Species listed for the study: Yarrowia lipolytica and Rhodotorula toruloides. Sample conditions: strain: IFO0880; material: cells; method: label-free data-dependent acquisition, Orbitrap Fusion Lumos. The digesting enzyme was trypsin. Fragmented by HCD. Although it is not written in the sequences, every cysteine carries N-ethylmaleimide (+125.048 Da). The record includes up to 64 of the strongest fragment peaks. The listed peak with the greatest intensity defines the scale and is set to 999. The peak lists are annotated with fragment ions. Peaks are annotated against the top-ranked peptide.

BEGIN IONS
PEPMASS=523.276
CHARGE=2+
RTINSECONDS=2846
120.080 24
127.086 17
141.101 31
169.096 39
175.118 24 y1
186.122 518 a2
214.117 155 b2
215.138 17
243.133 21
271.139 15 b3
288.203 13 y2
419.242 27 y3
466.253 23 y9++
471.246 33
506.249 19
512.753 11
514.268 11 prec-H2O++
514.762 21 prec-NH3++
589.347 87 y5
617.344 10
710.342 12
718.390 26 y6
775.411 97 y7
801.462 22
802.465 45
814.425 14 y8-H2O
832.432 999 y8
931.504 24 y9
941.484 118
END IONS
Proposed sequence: NVGGEGLMLR
Conf.: 99%
Share of listed intensity explained: 83%
Bond coverage: 8 of 9
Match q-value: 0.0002
Order not fixed by the main ion series: G6-L7